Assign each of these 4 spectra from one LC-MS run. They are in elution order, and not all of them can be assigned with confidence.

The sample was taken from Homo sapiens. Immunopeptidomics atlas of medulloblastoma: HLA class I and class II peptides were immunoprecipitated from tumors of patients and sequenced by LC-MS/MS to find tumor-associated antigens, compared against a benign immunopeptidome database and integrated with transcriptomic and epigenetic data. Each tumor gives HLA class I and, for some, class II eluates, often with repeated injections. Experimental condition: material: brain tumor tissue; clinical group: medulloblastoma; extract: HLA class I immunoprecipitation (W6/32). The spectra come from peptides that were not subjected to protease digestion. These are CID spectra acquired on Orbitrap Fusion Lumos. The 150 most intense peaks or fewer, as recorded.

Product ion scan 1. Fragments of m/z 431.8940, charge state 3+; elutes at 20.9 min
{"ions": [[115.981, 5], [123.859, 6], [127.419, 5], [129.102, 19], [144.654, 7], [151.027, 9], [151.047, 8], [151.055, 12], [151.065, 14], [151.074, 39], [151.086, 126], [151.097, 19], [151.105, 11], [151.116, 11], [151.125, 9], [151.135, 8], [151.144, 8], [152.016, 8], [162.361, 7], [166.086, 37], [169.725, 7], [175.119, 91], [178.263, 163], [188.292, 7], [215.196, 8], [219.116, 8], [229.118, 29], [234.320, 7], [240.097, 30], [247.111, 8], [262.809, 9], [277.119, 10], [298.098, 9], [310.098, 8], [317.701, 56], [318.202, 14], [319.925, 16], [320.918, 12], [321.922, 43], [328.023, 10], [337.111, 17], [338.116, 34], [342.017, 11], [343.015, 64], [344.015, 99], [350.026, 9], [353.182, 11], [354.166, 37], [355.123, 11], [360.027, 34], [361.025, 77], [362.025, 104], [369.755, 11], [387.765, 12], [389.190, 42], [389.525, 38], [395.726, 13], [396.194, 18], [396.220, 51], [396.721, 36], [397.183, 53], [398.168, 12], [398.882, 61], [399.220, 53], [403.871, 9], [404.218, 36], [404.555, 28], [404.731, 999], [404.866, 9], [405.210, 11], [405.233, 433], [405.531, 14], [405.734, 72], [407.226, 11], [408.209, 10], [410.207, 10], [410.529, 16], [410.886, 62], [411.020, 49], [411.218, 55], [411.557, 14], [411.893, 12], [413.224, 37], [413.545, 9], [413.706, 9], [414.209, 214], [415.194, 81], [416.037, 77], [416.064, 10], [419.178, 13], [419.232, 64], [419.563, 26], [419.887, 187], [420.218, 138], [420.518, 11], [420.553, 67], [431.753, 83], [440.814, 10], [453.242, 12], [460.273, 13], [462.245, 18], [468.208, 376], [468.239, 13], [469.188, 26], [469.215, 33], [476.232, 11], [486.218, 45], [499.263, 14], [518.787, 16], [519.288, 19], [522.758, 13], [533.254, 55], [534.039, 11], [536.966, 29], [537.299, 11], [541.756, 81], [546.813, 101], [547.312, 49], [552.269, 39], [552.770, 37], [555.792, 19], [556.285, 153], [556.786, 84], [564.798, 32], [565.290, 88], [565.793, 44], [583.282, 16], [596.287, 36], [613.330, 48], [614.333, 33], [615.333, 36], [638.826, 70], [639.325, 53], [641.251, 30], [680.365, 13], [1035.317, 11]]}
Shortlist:
1) QELDKKKEEF - 0.99
Mods: none | Calculated mass: 1292.6612 Da | Precursor error: -0.8 ppm | Backbone bonds with an ion: 6 of 9
Explained peaks: 166.086 y1, 240.097 b2-H2O, 277.119 y2-H2O, 353.182 b3-H2O, 354.166 b3-NH3, 395.726 y6-H2O^2, 396.220 y6-NH3^2, 396.721 y6-NH3^2 iso1, 404.731 y6^2, 405.233 y6^2 iso1, 405.734 y6^2 iso2, 453.242 y7-H2O^2, 462.245 y7^2, 468.208 b4-H2O, 469.188 b4-NH3, 469.215 b4-H2O iso1, 486.218 b4, 518.787 y8^2, 519.288 y8^2 iso1, 552.269 y4, 555.792 b9-H2O^2, 556.285 b9-NH3^2, 556.786 b9-NH3^2 iso1, 564.798 b9^2, 680.365 y5

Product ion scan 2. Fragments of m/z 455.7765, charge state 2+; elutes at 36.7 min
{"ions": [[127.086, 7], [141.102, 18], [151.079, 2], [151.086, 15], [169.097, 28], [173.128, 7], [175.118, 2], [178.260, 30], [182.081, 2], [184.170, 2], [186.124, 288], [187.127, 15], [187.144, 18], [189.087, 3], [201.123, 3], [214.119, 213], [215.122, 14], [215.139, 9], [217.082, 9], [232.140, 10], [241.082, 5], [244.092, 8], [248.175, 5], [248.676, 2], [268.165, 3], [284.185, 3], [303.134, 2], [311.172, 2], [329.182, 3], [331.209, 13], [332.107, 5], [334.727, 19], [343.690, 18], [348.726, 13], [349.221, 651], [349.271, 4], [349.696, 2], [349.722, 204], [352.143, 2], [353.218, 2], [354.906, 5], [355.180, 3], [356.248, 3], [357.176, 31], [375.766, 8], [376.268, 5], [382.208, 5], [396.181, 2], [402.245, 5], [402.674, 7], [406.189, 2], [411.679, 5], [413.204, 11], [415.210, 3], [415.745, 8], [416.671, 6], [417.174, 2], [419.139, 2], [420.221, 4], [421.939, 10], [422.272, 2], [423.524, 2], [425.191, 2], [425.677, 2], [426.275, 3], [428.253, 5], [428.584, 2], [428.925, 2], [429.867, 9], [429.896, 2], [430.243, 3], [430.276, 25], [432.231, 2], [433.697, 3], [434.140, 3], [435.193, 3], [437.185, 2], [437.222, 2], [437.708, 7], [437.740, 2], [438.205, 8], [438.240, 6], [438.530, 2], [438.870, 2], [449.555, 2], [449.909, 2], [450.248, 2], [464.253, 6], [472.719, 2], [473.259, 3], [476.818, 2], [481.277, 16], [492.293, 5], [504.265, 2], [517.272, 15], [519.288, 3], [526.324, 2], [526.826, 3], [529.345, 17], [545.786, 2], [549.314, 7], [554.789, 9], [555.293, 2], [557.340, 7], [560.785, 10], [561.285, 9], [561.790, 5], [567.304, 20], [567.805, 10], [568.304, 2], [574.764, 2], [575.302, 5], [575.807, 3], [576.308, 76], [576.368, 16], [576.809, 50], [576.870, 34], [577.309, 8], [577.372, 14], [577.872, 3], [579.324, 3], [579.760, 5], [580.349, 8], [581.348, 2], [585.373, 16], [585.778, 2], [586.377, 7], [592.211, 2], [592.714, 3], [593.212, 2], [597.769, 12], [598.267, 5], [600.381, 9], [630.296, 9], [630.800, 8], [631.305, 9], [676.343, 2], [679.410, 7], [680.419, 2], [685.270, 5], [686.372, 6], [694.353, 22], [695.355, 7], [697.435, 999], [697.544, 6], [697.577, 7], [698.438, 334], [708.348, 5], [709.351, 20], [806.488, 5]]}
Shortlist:
1) NVPAVVVGR - 0.99
Mods: none | Calculated mass: 909.5396 Da | Precursor error: -1.3 ppm | Backbone bonds with an ion: 7 of 8
Explained peaks: 141.102 int PA-CO, 169.097 int PA, 175.118 y1, 186.124 a2, 187.127 a2 iso1, 214.119 b2, 215.122 b2 iso1, 232.140 y2, 268.165 int VPA, 311.172 b3, 331.209 y3, 349.221 y7^2, 349.722 y7^2 iso1, 382.208 b4, 430.276 y4, 464.253 b5-NH3, 481.277 b5, 529.345 y5, 580.349 b6, 581.348 b6 iso1, 600.381 y6, 679.410 b7, 680.419 b7 iso1, 697.435 y7, 698.438 y7 iso1

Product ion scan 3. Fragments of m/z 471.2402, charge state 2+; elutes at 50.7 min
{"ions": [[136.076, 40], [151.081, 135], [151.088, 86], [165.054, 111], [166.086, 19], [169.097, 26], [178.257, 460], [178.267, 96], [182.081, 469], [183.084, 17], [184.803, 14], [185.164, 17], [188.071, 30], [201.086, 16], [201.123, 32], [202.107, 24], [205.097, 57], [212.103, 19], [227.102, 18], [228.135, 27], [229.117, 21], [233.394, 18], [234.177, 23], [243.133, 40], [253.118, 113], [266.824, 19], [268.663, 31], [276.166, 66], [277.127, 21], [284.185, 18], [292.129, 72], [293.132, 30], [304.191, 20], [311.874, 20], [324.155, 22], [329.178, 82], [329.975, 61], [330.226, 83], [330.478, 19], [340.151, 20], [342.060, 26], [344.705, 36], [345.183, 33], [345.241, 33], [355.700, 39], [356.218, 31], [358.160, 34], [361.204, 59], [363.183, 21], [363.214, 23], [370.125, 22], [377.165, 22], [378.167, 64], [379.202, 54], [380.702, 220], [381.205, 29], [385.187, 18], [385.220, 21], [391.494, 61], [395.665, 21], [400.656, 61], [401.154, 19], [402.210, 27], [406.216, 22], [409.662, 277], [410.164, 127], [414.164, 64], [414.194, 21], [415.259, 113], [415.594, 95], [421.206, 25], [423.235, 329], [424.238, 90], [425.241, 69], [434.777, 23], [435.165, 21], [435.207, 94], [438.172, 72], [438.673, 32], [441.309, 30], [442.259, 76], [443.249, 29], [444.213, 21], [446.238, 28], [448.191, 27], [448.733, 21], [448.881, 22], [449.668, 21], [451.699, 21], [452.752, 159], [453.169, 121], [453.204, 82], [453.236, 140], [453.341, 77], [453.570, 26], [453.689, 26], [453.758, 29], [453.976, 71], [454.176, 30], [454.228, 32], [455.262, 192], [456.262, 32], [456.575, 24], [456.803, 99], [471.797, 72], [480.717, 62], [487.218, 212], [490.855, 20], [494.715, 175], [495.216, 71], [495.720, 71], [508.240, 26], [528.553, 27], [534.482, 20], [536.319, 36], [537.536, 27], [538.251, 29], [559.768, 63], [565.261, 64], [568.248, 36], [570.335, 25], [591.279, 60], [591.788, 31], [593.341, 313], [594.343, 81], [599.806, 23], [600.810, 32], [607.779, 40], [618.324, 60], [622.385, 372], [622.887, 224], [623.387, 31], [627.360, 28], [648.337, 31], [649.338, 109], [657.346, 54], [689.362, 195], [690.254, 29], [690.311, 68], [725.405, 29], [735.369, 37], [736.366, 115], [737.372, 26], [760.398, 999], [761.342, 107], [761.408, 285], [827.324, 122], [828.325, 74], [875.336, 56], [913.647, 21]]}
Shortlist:
1) AGALAAYAAY - 0.65
2) QVAGVYAAY - 0.15
Explained peaks under the best match: 136.076 Y immonium, 182.081 y1, 183.084 y1 iso1, 253.118 y2, 324.155 y3, 455.262 b6, 456.262 b6 iso1, 487.218 y4, 618.324 b7, 689.362 b8, 760.398 b9, 761.408 b9 iso1
Likely also present: TEFGPGTAY, charge 2, m/z 471.71; its peaks: 378.167 b3, 508.240 y5, 565.261 y6, 690.311 b7, 761.342 b8

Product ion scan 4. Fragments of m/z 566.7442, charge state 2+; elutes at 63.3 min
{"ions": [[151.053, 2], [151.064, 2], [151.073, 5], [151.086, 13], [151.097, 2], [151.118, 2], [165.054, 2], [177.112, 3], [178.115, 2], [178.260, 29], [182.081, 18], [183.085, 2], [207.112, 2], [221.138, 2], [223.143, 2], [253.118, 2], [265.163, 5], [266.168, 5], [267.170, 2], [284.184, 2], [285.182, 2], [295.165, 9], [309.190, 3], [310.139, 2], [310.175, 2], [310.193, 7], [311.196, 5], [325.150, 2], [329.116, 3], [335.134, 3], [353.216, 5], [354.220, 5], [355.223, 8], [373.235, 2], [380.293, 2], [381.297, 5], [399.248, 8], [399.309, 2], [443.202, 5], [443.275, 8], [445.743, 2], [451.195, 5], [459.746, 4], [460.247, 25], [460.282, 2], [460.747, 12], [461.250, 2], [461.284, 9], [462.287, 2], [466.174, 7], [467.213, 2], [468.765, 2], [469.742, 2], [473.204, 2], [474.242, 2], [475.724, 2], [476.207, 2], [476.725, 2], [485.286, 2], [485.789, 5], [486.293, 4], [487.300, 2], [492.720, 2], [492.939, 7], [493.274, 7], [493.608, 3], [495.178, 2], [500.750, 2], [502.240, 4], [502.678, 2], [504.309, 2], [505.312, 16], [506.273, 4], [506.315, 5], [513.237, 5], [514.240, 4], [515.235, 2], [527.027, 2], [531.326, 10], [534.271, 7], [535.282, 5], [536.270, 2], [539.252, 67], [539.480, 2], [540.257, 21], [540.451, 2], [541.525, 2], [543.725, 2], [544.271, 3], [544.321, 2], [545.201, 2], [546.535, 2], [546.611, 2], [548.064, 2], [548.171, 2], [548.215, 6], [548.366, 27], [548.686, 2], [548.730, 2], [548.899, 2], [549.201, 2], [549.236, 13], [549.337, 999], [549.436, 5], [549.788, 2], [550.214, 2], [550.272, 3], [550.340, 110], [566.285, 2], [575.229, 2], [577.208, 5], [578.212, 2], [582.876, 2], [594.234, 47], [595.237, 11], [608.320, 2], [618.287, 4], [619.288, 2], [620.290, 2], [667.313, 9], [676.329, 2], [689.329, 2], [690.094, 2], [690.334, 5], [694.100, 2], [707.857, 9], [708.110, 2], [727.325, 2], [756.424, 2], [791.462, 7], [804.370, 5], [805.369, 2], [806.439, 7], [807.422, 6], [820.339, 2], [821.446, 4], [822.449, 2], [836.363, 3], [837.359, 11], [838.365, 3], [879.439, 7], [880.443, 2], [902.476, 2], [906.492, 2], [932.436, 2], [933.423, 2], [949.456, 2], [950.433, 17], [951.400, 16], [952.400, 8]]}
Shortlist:
1) NYGMQPLM(ox)Y - 0.90
Mods: oxidation on M8 | Calculated mass: 1131.4729 Da | Precursor error: +0.8 ppm | Backbone bonds with an ion: 5 of 8
Explained peaks: 182.081 y1, 183.085 y1 iso1, 329.116 y2, 335.134 b3, 466.174 b4, 539.252 y4, 540.257 y4 iso1, 577.208 b5-NH3, 578.212 b5-NH3 iso1, 594.234 b5, 595.237 b5 iso1, 667.313 y5, 804.370 b7, 805.369 b7 iso1, 951.400 b8, 952.400 b8 iso1